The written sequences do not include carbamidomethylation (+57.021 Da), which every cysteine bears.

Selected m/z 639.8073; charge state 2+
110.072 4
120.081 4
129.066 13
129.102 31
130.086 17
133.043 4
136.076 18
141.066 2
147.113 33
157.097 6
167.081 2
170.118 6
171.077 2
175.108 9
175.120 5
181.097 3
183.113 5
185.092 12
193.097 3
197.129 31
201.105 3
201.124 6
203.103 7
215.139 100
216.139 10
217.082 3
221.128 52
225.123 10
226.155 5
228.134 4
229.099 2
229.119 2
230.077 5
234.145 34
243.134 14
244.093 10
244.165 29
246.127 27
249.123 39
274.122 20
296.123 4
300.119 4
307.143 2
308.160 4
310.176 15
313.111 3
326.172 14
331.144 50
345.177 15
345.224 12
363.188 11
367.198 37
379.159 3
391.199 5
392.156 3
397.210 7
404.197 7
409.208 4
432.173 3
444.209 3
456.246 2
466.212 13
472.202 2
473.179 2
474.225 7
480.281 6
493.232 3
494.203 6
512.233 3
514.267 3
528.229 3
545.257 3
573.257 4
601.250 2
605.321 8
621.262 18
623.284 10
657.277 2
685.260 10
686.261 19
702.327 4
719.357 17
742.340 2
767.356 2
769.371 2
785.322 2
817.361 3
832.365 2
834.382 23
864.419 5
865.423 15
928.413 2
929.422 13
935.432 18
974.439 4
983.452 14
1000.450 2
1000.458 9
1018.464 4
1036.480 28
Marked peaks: 147.113 is y1, 234.145 is y2, 363.188 is y3, 719.357 is y6, 834.382 is y7, 935.432 is y8, 1036.480 is y9, 243.134 is b2, 129.102 is y1-H2O, 130.086 is y1-NH3, 345.177 is y3-H2O, 702.327 is y6-NH3, 817.361 is y7-NH3, 1018.464 is y9-H2O, 225.123 is b2-H2O, 326.172 is b3-H2O, 657.277 is b6-NH3, 769.371 is b7-H2O, 215.139 is a2, 432.173 is internal-TTDN, 444.209 is internal-TDNL, 472.202 is internal-DNLE
Suggested sequence: EITTDNLEESK
Reliability: 99%
Other possibilities: none
Modifications: none; Chemical formula: C52H87N13O24; Theoretical neutral mass: 1277.5987 Da; Mass error: +1.1 ppm; Matched intensity: 36%; Backbone bonds with an ion: 7 of 10; Measured neutral mass: 1277.600 Da; Stretches of unproven order: E1-I2, N6-E8

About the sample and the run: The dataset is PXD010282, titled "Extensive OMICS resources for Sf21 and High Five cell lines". Species listed for the study: Spodoptera frugiperda and Trichoplusia ni. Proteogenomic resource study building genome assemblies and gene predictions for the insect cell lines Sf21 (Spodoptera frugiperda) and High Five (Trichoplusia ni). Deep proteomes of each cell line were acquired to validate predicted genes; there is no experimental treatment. enzyme=trypsin. Where isotope peaks gave a fragment's charge, it was converted to its singly charged m/z.